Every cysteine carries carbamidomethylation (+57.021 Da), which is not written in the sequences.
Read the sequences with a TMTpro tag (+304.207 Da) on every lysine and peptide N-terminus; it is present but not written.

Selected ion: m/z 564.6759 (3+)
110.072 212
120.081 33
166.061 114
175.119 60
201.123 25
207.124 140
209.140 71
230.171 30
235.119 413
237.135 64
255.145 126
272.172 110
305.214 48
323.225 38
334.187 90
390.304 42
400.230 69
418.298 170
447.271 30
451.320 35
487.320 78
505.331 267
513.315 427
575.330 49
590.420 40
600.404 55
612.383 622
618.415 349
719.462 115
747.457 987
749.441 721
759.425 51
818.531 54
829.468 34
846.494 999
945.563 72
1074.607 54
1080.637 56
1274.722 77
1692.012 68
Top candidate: LSLEVPHVIQPR
Assignment confidence: 0.99
Theoretical neutral mass: 1691.0055 Da
Error: +0.2 ppm
Matched intensity: 95%
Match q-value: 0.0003
Species: Python bivittatus
Assignments:
846.49: y7
747.46: b4
749.44: y6
612.38: y5
513.32: y4
235.12: PH internal
618.42: b3
505.33: b2
110.07: Imm-H
418.30: b1
207.12: PH-28 internal
255.15: y2-17
719.46: a4
272.17: y2
334.19: VPH internal
487.32: b2-18
1274.72: y11
945.56: y8
209.14: HV-28 internal
400.23: y3
1692.01: prec
237.14: HV internal
175.12: y1
1080.64: b7
600.40: b3-18
1074.61: y9
575.33: PHVIQ internal
305.21: cleaved tag
390.30: a1
590.42: a3
829.47: y7-17
447.27: PHVI internal
201.12: SL internal

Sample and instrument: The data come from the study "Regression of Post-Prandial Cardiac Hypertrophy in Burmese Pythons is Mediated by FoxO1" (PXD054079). organism=Python bivittatus. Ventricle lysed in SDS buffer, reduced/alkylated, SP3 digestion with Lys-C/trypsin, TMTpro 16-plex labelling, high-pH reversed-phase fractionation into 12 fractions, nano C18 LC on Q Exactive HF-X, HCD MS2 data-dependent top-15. The sample: material: heart ventricle tissue; mixed: pooled feeding timepoints (TMT multiplex). The peptides result from digestion with trypsin. Acquired on Q Exactive HF-X. Note that fragments of known charge are reported as if singly charged.